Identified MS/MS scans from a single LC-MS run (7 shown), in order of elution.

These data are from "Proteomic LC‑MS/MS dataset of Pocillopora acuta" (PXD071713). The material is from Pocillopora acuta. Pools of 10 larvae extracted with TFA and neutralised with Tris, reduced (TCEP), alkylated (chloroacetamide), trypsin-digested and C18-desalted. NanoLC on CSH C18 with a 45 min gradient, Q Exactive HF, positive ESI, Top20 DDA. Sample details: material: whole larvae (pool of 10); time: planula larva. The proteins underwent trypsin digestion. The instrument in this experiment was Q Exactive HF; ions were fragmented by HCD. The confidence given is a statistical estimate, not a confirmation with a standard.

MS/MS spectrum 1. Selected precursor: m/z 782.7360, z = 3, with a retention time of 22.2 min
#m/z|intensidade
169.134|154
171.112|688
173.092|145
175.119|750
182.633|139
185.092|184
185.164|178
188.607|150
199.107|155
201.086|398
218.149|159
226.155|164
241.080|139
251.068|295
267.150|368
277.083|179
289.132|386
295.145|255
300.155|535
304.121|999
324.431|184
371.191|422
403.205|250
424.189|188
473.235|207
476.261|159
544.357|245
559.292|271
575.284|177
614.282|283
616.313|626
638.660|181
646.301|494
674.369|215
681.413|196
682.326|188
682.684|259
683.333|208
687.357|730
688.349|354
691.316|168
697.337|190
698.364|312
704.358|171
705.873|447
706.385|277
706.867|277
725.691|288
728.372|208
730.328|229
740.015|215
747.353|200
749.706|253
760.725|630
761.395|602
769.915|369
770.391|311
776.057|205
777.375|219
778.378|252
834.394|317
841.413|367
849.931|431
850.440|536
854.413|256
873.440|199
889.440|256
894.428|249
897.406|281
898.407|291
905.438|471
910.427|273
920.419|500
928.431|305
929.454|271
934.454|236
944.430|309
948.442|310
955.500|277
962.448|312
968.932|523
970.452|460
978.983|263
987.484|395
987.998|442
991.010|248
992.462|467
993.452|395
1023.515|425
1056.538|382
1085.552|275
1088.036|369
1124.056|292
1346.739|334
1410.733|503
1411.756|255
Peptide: VAEAFQ(deam)C(cam)KPVEGM(ox)LSHQLKR selected as M+1
Assignment confidence: high
Also possible: nothing close
Ion assignments:
m/z 171.112: b2
m/z 175.119: y1
m/z 300.155: b3
m/z 371.191: b4
m/z 544.357: y4
m/z 681.413: y5
m/z 705.873: y12(2+)
m/z 725.691: y18(3+)
m/z 769.915: y13(2+)
m/z 849.931: y14(2+)
m/z 850.440: y14(2+) iso1
m/z 978.983: y16-18(2+)
m/z 987.998: y16(2+)
m/z 1023.515: y17(2+)
m/z 1088.036: y18(2+)
m/z 1410.733: y12

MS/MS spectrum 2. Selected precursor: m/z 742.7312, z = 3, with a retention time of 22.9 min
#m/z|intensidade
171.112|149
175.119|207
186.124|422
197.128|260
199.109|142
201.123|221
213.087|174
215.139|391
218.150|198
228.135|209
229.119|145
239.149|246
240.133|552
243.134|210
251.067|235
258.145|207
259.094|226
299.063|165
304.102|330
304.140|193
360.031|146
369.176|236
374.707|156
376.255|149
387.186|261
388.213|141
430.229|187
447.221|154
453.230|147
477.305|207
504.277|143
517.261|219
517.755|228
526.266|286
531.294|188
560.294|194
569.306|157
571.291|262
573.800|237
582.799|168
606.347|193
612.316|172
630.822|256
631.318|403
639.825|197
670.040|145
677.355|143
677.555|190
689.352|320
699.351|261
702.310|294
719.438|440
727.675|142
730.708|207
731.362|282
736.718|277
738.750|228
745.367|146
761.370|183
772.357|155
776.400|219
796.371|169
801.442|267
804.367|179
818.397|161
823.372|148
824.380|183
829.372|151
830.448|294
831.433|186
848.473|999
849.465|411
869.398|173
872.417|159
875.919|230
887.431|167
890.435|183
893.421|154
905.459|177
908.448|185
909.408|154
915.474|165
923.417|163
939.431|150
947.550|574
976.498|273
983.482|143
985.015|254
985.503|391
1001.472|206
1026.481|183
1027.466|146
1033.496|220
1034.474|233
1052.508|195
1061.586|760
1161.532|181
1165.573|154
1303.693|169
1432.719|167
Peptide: QKHTQAVEELNVELETTKK selected as M+1
Assignment confidence: very high
Also possible: nothing close
Ion assignments:
m/z 171.112: int. AV
m/z 201.123: int. VE-28
m/z 215.139: int. EL-28
m/z 228.135: int. LN
m/z 229.119: int. VE
m/z 239.149: b2-18
m/z 240.133: b2-17
m/z 243.134: int. EL
m/z 259.094: int. EE
m/z 376.255: y3
m/z 388.213: b7-18(2+)
m/z 453.230: b8-17(2+)
m/z 477.305: y4
m/z 517.261: b9-18(2+)
m/z 517.755: b9-17(2+)
m/z 526.266: b9(2+)
m/z 531.294: y9(2+)
m/z 573.800: b10-18(2+)
m/z 582.799: b10(2+)
m/z 606.347: y5
m/z 630.822: b11-18(2+)
m/z 631.318: b11-17(2+)
m/z 639.825: b11(2+)
m/z 689.352: b12(2+)
m/z 719.438: y6
m/z 736.718: prec-17(3+)
m/z 745.367: b13-17(2+)
m/z 776.400: b7-17
m/z 830.448: y7-18
m/z 831.433: y7-17
m/z 848.473: y7
m/z 905.459: b8-17
m/z 947.550: y8
m/z 976.498: y17-17(2+)
m/z 985.015: y17(2+)
m/z 1033.496: b9-18
m/z 1034.474: b9-17
m/z 1061.586: y9
m/z 1303.693: y11

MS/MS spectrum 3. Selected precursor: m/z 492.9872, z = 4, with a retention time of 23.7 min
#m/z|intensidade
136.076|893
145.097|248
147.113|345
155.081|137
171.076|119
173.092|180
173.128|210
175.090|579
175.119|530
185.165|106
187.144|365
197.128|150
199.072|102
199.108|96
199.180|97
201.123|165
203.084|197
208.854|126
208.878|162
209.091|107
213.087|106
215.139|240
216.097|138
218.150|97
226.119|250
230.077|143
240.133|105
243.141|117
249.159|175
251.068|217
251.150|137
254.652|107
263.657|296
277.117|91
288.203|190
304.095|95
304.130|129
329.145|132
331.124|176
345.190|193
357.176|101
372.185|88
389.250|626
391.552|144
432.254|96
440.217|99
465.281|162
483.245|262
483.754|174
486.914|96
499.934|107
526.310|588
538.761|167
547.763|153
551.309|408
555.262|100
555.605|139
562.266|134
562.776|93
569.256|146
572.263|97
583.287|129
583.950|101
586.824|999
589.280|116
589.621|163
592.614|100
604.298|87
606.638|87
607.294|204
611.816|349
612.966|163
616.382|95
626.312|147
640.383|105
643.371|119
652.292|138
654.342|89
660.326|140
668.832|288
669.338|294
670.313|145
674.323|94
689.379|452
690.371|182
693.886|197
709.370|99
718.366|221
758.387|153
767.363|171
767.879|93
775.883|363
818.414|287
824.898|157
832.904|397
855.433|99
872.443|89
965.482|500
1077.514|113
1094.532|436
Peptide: MATNDVNKEFEYHTIR selected as M+1
Assignment confidence: very high
Also possible: nothing close
Ion assignments:
m/z 136.076: imm. Y
m/z 145.097: int. AT-28
m/z 155.081: int. AT-18
m/z 173.092: int. AT
m/z 175.090: a2
m/z 175.119: y1
m/z 187.144: int. TI-28
m/z 197.128: int. TI-18
m/z 203.084: b2
m/z 215.139: int. TI
m/z 216.097: int. TN
m/z 230.077: int. ND
m/z 254.652: y4-18(2+)
m/z 263.657: y4(2+)
m/z 277.117: int. EF
m/z 288.203: y2
m/z 304.130: b3
m/z 329.145: int. NDV
m/z 331.124: int. TND
m/z 345.190: y5(2+)
m/z 372.185: int. NKE
m/z 389.250: y3
m/z 483.245: y7(2+)
m/z 526.310: y4
m/z 538.761: y8-18(2+)
m/z 547.763: y8(2+)
m/z 555.605: y13(3+)
m/z 589.280: y14(3+)
m/z 611.816: y9(2+)
m/z 612.966: y15(3+)
m/z 660.326: y10-17(2+)
m/z 668.832: y10(2+)
m/z 669.338: y10(2+) iso1
m/z 689.379: y5
m/z 709.370: y11-18(2+)
m/z 718.366: y11(2+)
m/z 767.363: y12-17(2+)
m/z 775.883: y12(2+)
m/z 818.414: y6
m/z 832.904: y13(2+)
m/z 965.482: y7
m/z 1094.532: y8

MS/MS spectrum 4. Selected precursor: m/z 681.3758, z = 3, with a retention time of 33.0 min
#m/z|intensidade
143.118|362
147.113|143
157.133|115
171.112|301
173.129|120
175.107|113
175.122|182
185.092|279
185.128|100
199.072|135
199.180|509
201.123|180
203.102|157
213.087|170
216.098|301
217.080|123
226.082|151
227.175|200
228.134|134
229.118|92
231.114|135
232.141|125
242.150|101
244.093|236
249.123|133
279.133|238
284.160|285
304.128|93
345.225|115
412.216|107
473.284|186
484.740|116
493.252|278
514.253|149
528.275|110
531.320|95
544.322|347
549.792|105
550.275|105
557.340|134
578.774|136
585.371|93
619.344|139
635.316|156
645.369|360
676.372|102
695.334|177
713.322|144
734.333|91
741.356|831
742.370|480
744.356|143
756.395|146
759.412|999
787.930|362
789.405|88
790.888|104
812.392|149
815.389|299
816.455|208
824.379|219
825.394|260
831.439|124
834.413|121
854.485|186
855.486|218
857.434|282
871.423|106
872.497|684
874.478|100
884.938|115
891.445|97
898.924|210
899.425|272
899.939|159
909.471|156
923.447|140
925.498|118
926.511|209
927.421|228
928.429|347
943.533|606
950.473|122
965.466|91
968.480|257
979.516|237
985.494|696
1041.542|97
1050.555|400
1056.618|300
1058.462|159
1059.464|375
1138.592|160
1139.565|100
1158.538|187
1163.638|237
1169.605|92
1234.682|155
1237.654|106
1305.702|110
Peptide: AVDNKTDLQIALNTAQLGR selected as M+1
Assignment confidence: very high
Also possible: nothing close
Ion assignments:
m/z 143.118: a2
m/z 171.112: b2
m/z 175.122: y1
m/z 232.141: y2
m/z 345.225: y3
m/z 473.284: y4
m/z 484.740: b9-17(2+)
m/z 493.252: b9(2+)
m/z 528.275: b5
m/z 544.322: y5
m/z 549.792: b10(2+)
m/z 645.369: y6
m/z 744.356: b7
m/z 759.412: y7
m/z 854.485: y8-18
m/z 855.486: y8-18 iso1
m/z 857.434: b8
m/z 872.497: y8
m/z 926.511: y9-17
m/z 943.533: y9
m/z 985.494: b9
m/z 1056.618: y10

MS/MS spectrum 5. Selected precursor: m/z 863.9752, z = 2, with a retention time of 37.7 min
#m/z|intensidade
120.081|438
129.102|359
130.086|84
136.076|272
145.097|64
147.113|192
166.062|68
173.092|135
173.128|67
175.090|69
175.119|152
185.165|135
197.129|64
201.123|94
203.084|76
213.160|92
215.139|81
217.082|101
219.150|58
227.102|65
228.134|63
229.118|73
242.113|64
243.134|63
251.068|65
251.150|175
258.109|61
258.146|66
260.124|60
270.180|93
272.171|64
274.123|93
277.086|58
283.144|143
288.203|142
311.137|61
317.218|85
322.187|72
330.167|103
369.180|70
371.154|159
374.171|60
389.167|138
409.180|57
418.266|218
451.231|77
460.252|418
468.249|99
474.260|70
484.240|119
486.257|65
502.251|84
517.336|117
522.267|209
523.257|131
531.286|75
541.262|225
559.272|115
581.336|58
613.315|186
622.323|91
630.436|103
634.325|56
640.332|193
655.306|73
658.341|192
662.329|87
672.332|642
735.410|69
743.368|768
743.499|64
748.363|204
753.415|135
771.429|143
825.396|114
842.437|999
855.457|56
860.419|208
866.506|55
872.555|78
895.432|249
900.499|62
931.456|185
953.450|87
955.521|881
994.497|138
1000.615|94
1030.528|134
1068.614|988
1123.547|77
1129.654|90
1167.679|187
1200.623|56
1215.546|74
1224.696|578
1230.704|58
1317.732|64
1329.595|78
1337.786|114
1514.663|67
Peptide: TASELGVLIVAPDTSPR selected as M+1
Assignment confidence: very high
Also possible: nothing close
Ion assignments:
m/z 145.097: a2
m/z 173.092: b2
m/z 175.119: y1
m/z 185.165: int. VL-28
m/z 213.160: int. VL
m/z 215.139: int. EL-28
m/z 217.082: int. SE
m/z 242.113: b3-18
m/z 243.134: int. EL
m/z 260.124: b3
m/z 270.180: int. LGV
m/z 272.171: y2
m/z 330.167: int. SEL
m/z 371.154: b4-18
m/z 389.167: b4
m/z 460.252: y4
m/z 474.260: a5
m/z 484.240: b5-18
m/z 502.251: b5
m/z 541.262: b6-18
m/z 559.272: b6
m/z 640.332: b7-18
m/z 655.306: y6-17
m/z 658.341: b7
m/z 672.332: y6
m/z 743.368: y7
m/z 753.415: b8-18
m/z 771.429: b8
m/z 842.437: y8
m/z 866.506: b9-18
m/z 955.521: y9
m/z 1068.614: y10
m/z 1167.679: y11
m/z 1224.696: y12
m/z 1337.786: y13

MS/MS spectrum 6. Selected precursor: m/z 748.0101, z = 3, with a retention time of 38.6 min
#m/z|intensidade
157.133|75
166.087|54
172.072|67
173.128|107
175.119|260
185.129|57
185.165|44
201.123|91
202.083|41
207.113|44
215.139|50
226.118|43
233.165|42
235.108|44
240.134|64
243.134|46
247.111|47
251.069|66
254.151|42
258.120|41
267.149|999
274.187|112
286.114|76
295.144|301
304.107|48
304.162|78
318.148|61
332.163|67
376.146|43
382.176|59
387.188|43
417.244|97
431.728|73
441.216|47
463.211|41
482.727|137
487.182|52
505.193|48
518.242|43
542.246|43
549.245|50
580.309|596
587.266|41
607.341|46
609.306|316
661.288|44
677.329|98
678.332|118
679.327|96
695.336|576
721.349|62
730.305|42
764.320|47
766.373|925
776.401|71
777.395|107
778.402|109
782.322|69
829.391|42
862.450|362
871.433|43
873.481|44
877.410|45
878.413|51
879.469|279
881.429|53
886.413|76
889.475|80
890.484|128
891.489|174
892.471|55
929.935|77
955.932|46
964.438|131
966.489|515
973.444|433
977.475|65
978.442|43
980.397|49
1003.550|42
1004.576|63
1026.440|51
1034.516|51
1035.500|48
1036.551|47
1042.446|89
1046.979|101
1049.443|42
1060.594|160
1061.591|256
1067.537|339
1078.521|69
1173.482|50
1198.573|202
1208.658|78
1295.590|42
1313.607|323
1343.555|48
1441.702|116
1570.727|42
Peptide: FFSSNSEKDMTSLADYLER selected as M+2
Assignment confidence: very high
Also possible: nothing close
Ion assignments:
m/z 157.133: int. LA-28
m/z 173.128: int. SL-28
m/z 175.119: y1
m/z 185.129: int. LA
m/z 201.123: int. SL
m/z 202.083: int. SN
m/z 207.113: int. FS-28
m/z 215.139: int. LE-28
m/z 235.108: int. FS
m/z 243.134: int. LE
m/z 267.149: a2
m/z 295.144: b2
m/z 304.162: y2
m/z 376.146: int. SSNS
m/z 382.176: b3
m/z 387.188: int. SLAD
m/z 417.244: y3
m/z 580.309: y4
m/z 677.329: y5-18
m/z 678.332: y5-18 iso1
m/z 695.336: y5
m/z 721.349: y12(2+)
m/z 766.373: y6
m/z 829.391: y14(2+)
m/z 877.410: y15-18(2+)
m/z 886.413: y15(2+)
m/z 929.935: y16(2+)
m/z 964.438: y17-18(2+)
m/z 966.489: y8
m/z 973.444: y17(2+)
m/z 1042.446: b9
m/z 1046.979: y18(2+)
m/z 1067.537: y9
m/z 1173.482: b10
m/z 1198.573: y10
m/z 1295.590: y11-18
m/z 1313.607: y11
m/z 1343.555: b12-18
m/z 1441.702: y12
m/z 1570.727: y13

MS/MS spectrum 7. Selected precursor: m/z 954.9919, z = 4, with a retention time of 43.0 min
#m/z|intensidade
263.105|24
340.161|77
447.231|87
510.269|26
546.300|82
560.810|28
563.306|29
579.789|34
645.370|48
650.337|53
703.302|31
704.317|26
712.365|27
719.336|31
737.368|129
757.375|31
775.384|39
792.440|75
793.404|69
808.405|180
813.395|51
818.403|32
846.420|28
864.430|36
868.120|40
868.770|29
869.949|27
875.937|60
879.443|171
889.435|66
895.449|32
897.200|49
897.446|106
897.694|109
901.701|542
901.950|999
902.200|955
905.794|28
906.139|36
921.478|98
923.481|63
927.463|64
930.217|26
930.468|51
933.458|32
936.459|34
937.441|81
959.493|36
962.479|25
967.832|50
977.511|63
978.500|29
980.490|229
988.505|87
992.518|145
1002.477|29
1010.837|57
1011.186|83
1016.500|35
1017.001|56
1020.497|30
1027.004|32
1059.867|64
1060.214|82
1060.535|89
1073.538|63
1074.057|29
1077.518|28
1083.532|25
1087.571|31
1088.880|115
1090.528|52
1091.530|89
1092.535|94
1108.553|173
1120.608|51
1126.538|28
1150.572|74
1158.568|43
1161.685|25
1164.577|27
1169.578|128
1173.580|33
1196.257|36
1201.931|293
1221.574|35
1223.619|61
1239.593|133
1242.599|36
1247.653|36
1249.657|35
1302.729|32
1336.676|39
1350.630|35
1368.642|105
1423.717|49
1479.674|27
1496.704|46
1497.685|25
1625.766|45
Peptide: VLPGGQSFEWLRPQELLDAQQSSEKAEFVVGGASR selected as M+1
Assignment confidence: very high
Also possible: nothing close
Ion assignments:
m/z 340.161: int. PGGQ
m/z 447.231: y5
m/z 546.300: y6
m/z 560.810: y11(2+)
m/z 645.370: y7
m/z 712.365: y14(2+)
m/z 792.440: y8
m/z 868.120: y24(3+)
m/z 875.937: y17(2+)
m/z 897.446: b9-18
m/z 901.701: y33(4+)
m/z 901.950: y33(4+) iso1
m/z 902.200: y33(4+) iso2
m/z 905.794: y25(3+)
m/z 921.478: y9
m/z 933.458: y18(2+)
m/z 967.832: y26(3+)
m/z 992.518: y10
m/z 1010.837: y27(3+)
m/z 1059.867: y28(3+)
m/z 1060.535: b19-17(2+)
m/z 1083.532: b10-18
m/z 1088.880: y29(3+)
m/z 1120.608: y11
m/z 1150.572: y31(3+)
m/z 1169.578: y32(3+)
m/z 1201.931: y33(3+)
m/z 1223.619: y23(2+)
m/z 1249.657: y12
m/z 1336.676: y13
m/z 1423.717: y14